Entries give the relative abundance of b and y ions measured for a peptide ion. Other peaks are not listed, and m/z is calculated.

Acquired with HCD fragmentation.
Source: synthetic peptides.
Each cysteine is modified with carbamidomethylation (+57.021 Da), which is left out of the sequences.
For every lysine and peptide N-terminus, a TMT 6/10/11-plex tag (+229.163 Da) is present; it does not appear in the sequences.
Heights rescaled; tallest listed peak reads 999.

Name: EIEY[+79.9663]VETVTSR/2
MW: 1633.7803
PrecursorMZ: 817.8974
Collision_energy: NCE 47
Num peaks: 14
175.12 639 y1
262.15 220 y2
359.21 999 b1
363.20 180 y3
462.27 110 y4
472.30 310 b2
563.31 180 y5
601.34 799 b3
692.36 50 y6
791.43 30 y7
844.37 360 b4
943.44 100 b5
1034.46 10 y8
1072.48 60 b6

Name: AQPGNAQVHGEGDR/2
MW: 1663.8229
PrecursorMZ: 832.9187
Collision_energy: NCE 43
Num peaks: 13
175.12 629 y1
301.21 999 b1
347.17 210 y3
429.27 779 b2
533.23 220 y5
670.29 170 y6
697.38 210 b5
768.42 100 b6
769.36 80 y7
896.48 300 b7
968.45 60 y9
995.55 80 b8
1236.57 230 y12

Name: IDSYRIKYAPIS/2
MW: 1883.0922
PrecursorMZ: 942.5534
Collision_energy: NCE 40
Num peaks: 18
316.19 160 y3
343.25 450 b1
387.22 60 y4
458.28 999 b2
545.31 200 b3
667.91 390 b7^2+
670.40 60 y9^2+
708.38 140 b4
713.92 220 y10^2+
749.45 470 b8^2+
784.96 430 b9^2+
833.49 150 b10^2+
864.48 190 b5
890.03 110 b11^2+
907.55 140 y6
977.56 120 b6
1339.79 100 y9
1426.83 230 y10

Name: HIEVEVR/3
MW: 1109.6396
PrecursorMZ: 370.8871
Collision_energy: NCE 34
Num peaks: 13
175.12 240 y1
184.12 200 b1^2+
240.66 30 b2^2+
274.19 450 y2
305.18 110 b3^2+
354.72 10 b4^2+
367.23 999 b1
403.23 160 y3
480.31 100 b2
502.30 200 y4
609.36 60 b3
631.34 150 y5
744.43 10 y6

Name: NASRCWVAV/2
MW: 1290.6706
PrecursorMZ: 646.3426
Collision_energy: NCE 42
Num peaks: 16
118.09 303 y1
189.12 454 y2
329.70 999 b4^2+
344.21 620 b1
395.71 590 y6^2+
409.71 802 b5^2+
415.25 575 b2
502.28 651 b3
502.75 666 b6^2+
552.28 515 b7^2+
587.80 151 b8^2+
658.38 166 b4
790.40 106 y6
877.43 76 y7
948.47 212 y8
1004.49 106 b6

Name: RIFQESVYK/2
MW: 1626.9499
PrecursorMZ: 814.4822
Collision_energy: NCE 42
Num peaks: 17
376.28 999 y1
386.27 729 b1
495.78 60 b6^2+
499.36 70 b2
539.34 529 y2
638.41 190 y3
646.42 150 b3
725.44 320 y4
774.48 70 b4
854.48 180 y5
903.52 200 b5
982.54 60 y6
990.56 110 b6
1089.63 80 b7
1129.61 130 y7
1242.69 90 y8
1252.69 80 b8

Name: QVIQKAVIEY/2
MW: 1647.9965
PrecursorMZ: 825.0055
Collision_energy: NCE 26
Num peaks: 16
358.23 120 b1
457.30 110 b2
528.35 110 b5^2+
563.87 240 b6^2+
570.38 90 b3
613.41 829 b7^2+
669.95 959 b8^2+
698.44 60 b4
734.47 999 b9^2+
951.57 40 y6
1055.70 10 b5
1079.63 60 y7
1126.73 20 b6
1192.71 80 y8
1225.80 20 b7
1291.78 70 y9

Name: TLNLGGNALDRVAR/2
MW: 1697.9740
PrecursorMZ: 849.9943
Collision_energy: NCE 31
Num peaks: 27
175.12 589 y1
246.16 50 y2
331.22 150 b1
345.22 240 y3
444.30 150 b2
501.33 999 y4
558.34 220 b3
616.35 40 y5
628.35 40 y12^2+
671.43 160 b4
677.89 70 b11^2+
684.89 50 y13^2+
727.42 70 b12^2+
728.45 80 b5
762.94 300 b13^2+
785.47 130 b6
899.51 110 b7
970.55 80 b8
971.54 70 y9
1028.56 110 y10
1083.64 90 b9
1141.64 80 y11
1198.66 999 b10
1255.69 60 y12
1354.76 40 b11
1368.77 30 y13
1524.87 210 b13